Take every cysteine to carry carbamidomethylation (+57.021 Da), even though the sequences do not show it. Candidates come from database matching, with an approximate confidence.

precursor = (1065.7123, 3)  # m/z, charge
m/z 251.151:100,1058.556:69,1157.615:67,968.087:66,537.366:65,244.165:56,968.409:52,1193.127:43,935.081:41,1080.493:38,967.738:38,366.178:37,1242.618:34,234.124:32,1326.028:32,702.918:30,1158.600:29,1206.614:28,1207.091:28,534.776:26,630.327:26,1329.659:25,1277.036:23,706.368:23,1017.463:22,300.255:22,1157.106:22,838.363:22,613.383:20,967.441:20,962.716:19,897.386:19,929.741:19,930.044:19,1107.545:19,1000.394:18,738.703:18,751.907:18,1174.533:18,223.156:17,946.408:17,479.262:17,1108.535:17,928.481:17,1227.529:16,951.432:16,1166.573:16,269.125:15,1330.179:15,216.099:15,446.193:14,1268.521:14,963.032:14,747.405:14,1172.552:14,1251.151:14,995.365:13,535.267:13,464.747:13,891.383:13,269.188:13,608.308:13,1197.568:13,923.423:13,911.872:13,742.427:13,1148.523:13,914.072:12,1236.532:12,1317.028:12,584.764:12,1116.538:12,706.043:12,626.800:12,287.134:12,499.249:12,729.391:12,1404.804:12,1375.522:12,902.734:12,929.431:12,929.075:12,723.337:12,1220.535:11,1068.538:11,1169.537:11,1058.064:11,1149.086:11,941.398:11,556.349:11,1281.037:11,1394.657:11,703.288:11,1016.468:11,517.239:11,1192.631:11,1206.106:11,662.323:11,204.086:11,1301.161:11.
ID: IHDLEDDLEM(ox)S(ph)S(ph)DAS(ph)DAS(ph)GEEGGRVPK
Probability correct: 0.90
Chemical formula: C115H187N33O63P4S; Calculated mass: 3194.1115 Da; Error: +1.1 ppm; Explained intensity: 23%; Protein match: General transcription factor IIF subunit 1 (GTF2F1, P35269); Protein positions: 207-233; Species: Homo sapiens; Residues the ladder does not order: I1-H2, S11-S18, G19-E20, G23-V25, P26-K27
Ion assignments:
* 223.16 = a2
* 244.17 = y2
* 251.15 = b2
* 366.18 = b3
* 464.75 = y9^2+
* 479.26 = b4
* 499.25 = y10-H3PO4^2+
* 534.78 = y11-H3PO4^2+
* 556.35 = y5
* 608.31 = b5
* 613.38 = y6
* 723.34 = b6
* 742.43 = y7
* 838.36 = b7
* 928.48 = y9
* 951.43 = b8
* 1068.54 = y11-H3PO4
* 1080.49 = b9
* 1148.52 = y11-H2O
* 1227.53 = b10

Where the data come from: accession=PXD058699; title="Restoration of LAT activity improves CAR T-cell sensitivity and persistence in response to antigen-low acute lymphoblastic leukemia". Material from Homo sapiens was analysed. Sample details: strain: Jurkat (CD22BBz CAR clone) co-incubated with NALM6; material: cells; time: 15 min co-incubation; extract: phosphopeptides (TiO2 and Fe-NTA enrichment); fraction: high pH fraction 5. The proteins underwent trypsin digestion. MS instrument: Q Exactive HF-X | fragmentation: HCD.